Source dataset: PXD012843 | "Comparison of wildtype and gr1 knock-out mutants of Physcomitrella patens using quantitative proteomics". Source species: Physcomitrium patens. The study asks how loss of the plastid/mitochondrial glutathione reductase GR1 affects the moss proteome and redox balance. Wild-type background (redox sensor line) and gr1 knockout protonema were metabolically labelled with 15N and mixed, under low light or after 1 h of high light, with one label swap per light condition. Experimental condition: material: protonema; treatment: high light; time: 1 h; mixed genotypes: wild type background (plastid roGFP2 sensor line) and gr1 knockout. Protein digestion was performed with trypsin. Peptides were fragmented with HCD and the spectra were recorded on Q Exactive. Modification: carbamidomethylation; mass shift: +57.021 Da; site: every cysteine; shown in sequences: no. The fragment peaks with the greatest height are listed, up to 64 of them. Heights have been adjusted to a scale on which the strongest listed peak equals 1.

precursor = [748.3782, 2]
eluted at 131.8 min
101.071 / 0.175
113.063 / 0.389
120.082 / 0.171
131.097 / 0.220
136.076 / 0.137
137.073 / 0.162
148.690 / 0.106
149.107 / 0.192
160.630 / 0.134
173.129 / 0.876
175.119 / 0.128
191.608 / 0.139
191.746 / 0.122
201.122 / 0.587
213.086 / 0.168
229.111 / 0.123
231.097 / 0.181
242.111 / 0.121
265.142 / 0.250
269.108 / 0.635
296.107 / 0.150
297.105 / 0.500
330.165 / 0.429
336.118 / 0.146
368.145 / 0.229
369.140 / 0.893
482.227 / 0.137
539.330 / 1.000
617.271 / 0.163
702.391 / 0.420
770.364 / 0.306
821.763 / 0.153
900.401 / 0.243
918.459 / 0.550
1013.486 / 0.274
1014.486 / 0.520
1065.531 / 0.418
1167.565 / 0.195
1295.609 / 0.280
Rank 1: TVETFSEYPPLGR
Confidence: 0.99
Modified residues: none
Monoisotopic mass: 1494.7355 Da
Share of listed intensity explained: 44%
Neutral mass: 1494.742 Da
Specificity: one end was not made by the enzyme
Peak identities: 120.082 = immonium F, 136.076 = immonium Y, 173.129 = a2, 175.119 = y1, 201.122 = b2, 213.086 = ET-H2O internal, 231.097 = ET internal, 330.165 = b3, 539.330 = y5, 702.391 = y6, 918.459 = y8, 1065.531 = y9, 1295.609 = y11